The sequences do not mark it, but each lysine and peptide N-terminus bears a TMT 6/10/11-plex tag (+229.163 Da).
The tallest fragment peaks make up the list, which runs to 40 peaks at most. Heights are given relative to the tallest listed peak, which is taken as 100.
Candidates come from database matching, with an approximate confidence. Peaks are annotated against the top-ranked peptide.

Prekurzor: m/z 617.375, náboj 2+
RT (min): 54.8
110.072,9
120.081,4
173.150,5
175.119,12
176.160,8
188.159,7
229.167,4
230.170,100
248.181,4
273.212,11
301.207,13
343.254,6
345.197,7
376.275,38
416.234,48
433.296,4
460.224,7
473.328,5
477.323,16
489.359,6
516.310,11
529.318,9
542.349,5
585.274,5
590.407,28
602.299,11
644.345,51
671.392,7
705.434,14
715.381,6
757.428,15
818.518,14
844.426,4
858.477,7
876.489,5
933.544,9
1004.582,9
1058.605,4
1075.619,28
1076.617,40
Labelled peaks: 376.28 = y1, 489.36 = y2, 705.43 = y4, 818.52 = y5, 933.54 = y6, 301.21 = b1, 416.23 = b2, 529.32 = b3, 858.48 = b6, 273.21 = a1, 230.17 = tag ion
Hits:
  ADLESIK: secure
Elemental formula: C49[13C]8H98N10[15N]2O17 | Calculated monoisotopic mass: 1232.7382 Da | Taxon: Equus caballus | Order not shown by the fragments: E4-S5

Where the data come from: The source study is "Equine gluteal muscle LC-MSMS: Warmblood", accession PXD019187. Species: Equus caballus. Sample details: strain: Warmblood; material: gluteus medius muscle; mixed groups: myofibrillar myopathy and control horses in one TMT10 set; extract: RIPA buffer protein extract, tryptic peptides. Cleavage enzyme: trypsin. The measurements were made on Q Exactive HF.